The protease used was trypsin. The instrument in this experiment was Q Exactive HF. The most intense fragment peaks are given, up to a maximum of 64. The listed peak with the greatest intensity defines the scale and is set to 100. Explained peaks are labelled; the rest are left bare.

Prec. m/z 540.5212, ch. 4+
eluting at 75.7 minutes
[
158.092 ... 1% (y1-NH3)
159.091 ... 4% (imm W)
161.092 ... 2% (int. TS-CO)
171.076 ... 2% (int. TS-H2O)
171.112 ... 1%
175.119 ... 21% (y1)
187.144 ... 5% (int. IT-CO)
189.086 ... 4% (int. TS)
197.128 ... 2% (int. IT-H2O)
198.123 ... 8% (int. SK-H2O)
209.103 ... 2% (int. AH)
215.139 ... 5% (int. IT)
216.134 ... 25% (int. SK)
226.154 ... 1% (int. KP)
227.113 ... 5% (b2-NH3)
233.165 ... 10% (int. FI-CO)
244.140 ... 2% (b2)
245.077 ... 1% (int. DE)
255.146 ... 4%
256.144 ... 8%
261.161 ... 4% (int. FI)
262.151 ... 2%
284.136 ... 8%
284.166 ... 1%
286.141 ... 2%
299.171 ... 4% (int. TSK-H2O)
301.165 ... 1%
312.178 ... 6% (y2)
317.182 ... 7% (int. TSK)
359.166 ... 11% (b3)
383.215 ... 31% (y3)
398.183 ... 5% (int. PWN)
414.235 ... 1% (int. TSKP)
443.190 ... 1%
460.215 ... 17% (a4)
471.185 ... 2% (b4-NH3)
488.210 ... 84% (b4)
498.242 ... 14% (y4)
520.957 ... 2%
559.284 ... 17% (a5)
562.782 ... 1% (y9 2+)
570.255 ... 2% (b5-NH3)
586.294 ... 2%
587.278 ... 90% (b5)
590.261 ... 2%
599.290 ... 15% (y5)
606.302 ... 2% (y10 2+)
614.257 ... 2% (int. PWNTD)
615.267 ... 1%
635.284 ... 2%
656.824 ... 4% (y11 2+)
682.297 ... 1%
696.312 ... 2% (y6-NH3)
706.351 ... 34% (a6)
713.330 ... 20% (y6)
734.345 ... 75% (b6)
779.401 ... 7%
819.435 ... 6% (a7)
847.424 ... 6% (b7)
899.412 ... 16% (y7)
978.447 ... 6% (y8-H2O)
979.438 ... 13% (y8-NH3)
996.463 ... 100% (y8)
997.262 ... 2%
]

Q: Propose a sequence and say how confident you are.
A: SRDEVFITSKPWNTDAHR
Estimated probability: 0.99
Close rivals: -

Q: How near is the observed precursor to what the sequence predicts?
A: From the calculated m/z, 540.5212, an error of +0.1 ppm follows.

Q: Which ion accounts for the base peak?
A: m/z 996.463 is due to y8, that is, the last 8 residues (PWNTDAHR), charge 1+.

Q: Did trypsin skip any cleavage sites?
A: Cleavage did not occur after R2; the total is 1.